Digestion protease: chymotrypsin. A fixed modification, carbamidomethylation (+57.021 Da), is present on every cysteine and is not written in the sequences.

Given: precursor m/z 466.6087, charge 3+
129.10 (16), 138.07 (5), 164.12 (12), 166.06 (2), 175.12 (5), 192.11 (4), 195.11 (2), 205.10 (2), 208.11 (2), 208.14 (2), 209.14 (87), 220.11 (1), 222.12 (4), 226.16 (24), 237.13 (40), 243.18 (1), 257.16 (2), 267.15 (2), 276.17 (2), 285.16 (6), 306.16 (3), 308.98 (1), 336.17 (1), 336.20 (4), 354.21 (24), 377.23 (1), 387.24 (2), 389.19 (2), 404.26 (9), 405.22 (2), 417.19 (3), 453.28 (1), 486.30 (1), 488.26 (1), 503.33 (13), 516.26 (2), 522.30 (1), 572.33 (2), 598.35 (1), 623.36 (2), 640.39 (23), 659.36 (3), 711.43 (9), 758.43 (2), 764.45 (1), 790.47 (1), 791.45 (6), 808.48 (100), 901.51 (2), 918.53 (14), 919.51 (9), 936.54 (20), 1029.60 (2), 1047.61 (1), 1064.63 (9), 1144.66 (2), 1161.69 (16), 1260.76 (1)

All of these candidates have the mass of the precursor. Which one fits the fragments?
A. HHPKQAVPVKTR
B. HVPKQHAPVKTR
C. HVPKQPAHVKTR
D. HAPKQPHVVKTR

The peptide is HVPKQPAHVKTR (C). Count of matched b and y ions: 6 for A, 10 for B, 13 for C and 7 for D.

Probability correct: 0.99
Annotation: y7 at 808.48, a2 at 209.14, b2 at 237.13, internal PK at 226.16, internal PKQ at 354.21, y5 at 640.39, y8 at 936.54, y10 at 1161.69, y8-H2O at 918.53, y4 at 503.33, y3 at 404.26, y6 at 711.43, y9 at 1064.63, y8-NH3 at 919.51, y7-NH3 at 791.45, y1 at 175.12, internal PAH at 306.16, internal PKQPAH at 659.36, internal PAHV at 405.22, y2 at 276.17, y10-NH3 at 1144.66, b5-H2O at 572.33, y3-NH3 at 387.24, internal KQ at 257.16, b7 at 758.43, y5-NH3 at 623.36, y4-NH3 at 486.30, y7-H2O at 790.47, internal PKQPA at 522.30, internal VPKQ at 453.28, y9-NH3 at 1047.61, y11 at 1260.76